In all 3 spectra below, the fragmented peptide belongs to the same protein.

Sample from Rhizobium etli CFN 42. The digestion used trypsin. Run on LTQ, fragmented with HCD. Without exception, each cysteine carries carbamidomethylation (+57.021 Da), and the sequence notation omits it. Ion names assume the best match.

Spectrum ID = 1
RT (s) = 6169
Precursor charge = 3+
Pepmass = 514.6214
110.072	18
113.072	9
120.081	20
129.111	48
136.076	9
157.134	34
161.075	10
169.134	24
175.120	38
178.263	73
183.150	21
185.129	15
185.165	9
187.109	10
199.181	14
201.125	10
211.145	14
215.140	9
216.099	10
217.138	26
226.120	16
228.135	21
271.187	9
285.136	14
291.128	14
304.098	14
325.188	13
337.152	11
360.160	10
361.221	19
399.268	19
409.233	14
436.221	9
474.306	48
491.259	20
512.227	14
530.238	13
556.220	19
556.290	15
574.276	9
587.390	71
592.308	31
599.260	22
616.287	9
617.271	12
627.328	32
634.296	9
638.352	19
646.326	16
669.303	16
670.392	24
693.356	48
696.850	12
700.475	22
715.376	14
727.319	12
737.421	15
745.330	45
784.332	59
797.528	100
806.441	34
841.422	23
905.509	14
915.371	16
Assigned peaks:
797.528,y7
587.390,y5
474.306,y4
745.330,b7
175.120,y1
700.475,y6
599.260,b6-18
120.081,immonium F
361.221,y3
399.268,y7(2+)
110.072,immonium H
512.227,b5-18
285.136,b2
530.238,b5
727.319,b7-18
617.271,b6
Shortlist:
1. HFGSTSQPLLLSVR, near certain
Looks chimeric with: AIEPQVVITTTTNR [z=3] - b2 185.129, y4 491.259, y5 592.308, b6 638.352, y6 693.356, b7 737.421, y7 806.441, y8 905.509

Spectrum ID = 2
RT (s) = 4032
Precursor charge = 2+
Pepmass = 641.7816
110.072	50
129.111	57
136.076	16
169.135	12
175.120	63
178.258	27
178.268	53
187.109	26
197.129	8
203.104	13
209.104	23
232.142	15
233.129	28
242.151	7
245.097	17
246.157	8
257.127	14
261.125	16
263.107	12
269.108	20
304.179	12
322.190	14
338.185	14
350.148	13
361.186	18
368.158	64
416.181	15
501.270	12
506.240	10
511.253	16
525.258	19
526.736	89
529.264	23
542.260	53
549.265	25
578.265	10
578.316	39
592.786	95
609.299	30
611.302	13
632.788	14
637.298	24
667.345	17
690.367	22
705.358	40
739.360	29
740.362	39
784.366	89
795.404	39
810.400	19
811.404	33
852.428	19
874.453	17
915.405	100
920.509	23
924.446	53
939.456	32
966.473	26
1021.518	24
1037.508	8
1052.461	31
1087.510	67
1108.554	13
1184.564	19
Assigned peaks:
915.405,y7
526.736,y8(2+)
784.366,y6
368.158,b3
175.120,y1
110.072,immonium H
1052.461,y8
637.298,y5
361.186,y3
350.148,b3-18
203.104,a2
Shortlist:
1. TEHMFFEGER, near certain
Looks chimeric with: DVQQAGAICYR [z=2] - y2 338.185, b5 542.260, y4 611.302, y6 739.360, y7 810.400

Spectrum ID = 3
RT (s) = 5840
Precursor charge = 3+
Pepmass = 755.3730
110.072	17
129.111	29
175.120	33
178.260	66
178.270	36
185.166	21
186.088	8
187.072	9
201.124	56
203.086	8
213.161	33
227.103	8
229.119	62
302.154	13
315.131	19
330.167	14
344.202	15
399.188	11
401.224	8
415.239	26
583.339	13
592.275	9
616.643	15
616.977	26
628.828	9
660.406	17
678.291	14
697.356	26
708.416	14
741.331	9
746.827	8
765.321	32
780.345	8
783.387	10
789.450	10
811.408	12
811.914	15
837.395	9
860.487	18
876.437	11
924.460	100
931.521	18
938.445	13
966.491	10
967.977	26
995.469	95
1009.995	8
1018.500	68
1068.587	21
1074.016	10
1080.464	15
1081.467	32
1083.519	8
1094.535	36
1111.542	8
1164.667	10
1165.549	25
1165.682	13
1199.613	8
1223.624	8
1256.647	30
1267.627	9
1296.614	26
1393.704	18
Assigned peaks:
924.460,y17(2+)
1018.500,y19(2+)
229.119,b2
201.124,a2
175.120,y1
1256.647,y12
967.977,y18(2+)
697.356,y13(2+)
1068.587,y10
931.521,y9
860.487,y8
1393.704,y13
110.072,immonium H
660.406,y6
811.914,y15(2+) isotope
330.167,b3
811.408,y15(2+)
399.188,b4-18
789.450,y7
1074.016,y20-18(2+)
592.275,int. PEDIH
628.828,y12(2+)
187.072,int. EG
1009.995,y19-17(2+)
227.103,int. PE
Shortlist:
1. VETSPEDIHGMHAAEGILTTR, near certain

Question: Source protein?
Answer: Pyruvate, phosphate dikinase (ppdK, Q2KBH2).

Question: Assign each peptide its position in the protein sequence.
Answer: HFGSTSQPLLLSVR (83-96), VETSPEDIHGMHAAEGILTTR (442-462), TEHMFFEGER (575-584).

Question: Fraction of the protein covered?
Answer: 45 of its 888 residues (5%).